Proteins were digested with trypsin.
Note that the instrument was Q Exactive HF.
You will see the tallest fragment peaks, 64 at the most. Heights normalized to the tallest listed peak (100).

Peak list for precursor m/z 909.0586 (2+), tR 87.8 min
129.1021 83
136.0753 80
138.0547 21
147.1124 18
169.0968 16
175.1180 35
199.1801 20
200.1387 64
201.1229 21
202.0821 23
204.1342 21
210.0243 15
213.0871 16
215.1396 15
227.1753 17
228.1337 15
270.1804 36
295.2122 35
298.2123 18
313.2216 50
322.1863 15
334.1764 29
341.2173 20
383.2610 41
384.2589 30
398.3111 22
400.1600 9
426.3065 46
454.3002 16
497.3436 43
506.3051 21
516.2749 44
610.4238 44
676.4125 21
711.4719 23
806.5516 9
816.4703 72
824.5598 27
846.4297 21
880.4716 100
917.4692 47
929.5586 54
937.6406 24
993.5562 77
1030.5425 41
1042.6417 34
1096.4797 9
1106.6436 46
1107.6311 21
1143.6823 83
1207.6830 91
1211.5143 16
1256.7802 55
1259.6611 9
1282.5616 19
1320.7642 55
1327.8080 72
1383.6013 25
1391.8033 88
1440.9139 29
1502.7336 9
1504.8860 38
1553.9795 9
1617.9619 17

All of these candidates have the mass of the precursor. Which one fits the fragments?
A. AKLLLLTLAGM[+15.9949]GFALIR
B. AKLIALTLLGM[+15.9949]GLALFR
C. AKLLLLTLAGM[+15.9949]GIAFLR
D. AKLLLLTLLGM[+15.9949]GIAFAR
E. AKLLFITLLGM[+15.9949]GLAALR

B, peptide AKLIALTLLGM[+15.9949]GLALFR. Compare the matched b and y ions: 10 for A, 20 for B, 11 for C, 7 for D and 7 for E.

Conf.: 99%
Fragment ions: 175.12 [y1], 199.18 [internal LI-CO], 200.14 [b2], 215.14 [internal LT], 227.18 [internal LI], 295.21 [b3-H2O], 298.21 [internal LIA], 313.22 [b3], 322.19 [y2], 398.31 [a4], 426.31 [b4], 497.34 [b5], 506.31 [y4], 610.42 [b6], 676.41 [y6], 711.47 [b7], 806.55 [b8-H2O], 816.47 [y8-CH4SO], 824.56 [b8], 880.47 [y8], 929.56 [y9-CH4SO], 937.64 [b9], 993.56 [y9], 1042.64 [y10-CH4SO], 1106.64 [y10], 1143.68 [y11-CH4SO], 1207.68 [y11], 1320.76 [y12], 1327.81 [y13-CH4SO], 1391.80 [y13], 1504.89 [y14], 1553.98 [y15-CH4SO], 1617.96 [y15]